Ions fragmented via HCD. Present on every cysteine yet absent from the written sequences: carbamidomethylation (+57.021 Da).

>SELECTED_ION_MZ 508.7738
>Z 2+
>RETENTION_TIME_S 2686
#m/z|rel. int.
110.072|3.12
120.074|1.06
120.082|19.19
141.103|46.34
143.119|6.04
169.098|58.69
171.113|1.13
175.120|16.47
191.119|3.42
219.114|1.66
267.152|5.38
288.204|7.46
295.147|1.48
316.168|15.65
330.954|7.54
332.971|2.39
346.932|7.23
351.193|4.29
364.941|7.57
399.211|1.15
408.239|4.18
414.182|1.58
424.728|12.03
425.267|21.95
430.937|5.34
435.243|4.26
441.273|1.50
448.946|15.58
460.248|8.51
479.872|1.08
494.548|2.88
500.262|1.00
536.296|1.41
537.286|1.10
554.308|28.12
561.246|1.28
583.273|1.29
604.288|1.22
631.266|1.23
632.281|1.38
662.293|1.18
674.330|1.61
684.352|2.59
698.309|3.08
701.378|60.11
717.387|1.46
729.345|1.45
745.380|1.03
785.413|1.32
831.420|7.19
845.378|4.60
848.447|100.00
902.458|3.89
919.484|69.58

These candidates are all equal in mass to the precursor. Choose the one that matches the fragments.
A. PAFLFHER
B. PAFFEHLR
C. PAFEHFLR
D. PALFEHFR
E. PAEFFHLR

Which one? B, PAFFEHLR. The counts of b and y ions that match are 9 for A, 13 for B, 11 for C, 6 for D and 9 for E.

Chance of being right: 99%
Peak identities: H immonium (110.072) | F immonium (120.082) | a2 (141.103) | b2 (169.098) | y1 (175.120) | AF-28 internal (191.119) | AF internal (219.114) | FF-28 internal (267.152) | y2 (288.204) | FF internal (295.147) | b3 (316.168) | y5(2+) (351.193) | y3-17 (408.239) | FEH internal (414.182) | y6(2+) (424.728) | y3 (425.267) | y7(2+) (460.248) | precursor-17(2+) (500.262) | y4-18 (536.296) | y4-17 (537.286) | y4 (554.308) | FFEH internal (561.246) | y5-17 (684.352) | y5 (701.378) | b6 (729.345) | y6-17 (831.420) | y6 (848.447) | y7-17 (902.458) | y7 (919.484)